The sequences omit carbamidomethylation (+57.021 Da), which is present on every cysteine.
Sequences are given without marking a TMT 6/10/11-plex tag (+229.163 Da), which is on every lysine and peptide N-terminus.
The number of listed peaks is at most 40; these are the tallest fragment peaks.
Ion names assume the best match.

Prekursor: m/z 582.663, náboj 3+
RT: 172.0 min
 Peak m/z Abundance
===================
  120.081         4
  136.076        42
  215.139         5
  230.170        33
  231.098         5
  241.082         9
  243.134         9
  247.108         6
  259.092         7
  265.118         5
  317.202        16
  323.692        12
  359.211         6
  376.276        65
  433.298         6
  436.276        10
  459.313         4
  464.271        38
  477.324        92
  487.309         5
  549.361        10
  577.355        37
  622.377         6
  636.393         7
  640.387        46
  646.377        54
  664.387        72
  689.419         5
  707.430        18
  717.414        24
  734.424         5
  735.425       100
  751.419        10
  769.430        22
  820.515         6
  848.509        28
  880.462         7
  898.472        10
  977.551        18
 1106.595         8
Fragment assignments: imm. F = 120.08, imm. Y = 136.08, int(LE-CO) = 215.14, cleaved tag = 230.17, int(EE-CO) = 231.10, int(EE-H2O) = 241.08, int(LE) = 243.13, int(YT-H2O) = 247.11, int(EE) = 259.09, int(YT) = 265.12, b1 = 317.20, y1 = 376.28, a2 = 436.28, y2-H2O = 459.31, b2 = 464.27, y2 = 477.32, a3 = 549.36, b3 = 577.36, y3-H2O = 622.38, a4 = 636.39, y3 = 640.39, b4-H2O = 646.38, b4 = 664.39, a5 = 707.43, b5-H2O = 717.41, b5 = 735.43, y4-H2O = 751.42, y4 = 769.43, a6 = 820.52, b6 = 848.51, y5-H2O = 880.46, y5 = 898.47, b7 = 977.55, b8 = 1106.60
Potential peptides:
#1 SFLSALEEYTK	99%
Cleavages seen: 10 of 10
From protein: Apolipoprotein A-I (APOA1, P02647)
Measured neutral mass: 1744.967 Da
Specificity: one end was not made by the enzyme

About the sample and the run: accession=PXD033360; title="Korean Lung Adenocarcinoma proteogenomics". The sample under study is from Homo sapiens. Experimental condition: material: lung tissue; clinical group: never-smoker lung adenocarcinoma without EGFR or ALK alteration; extract: tryptic peptides, high-pH reversed-phase fraction, global proteome; fraction: 15. Cleavage enzyme: trypsin. MS2 spectra: HCD, acquired on Q Exactive.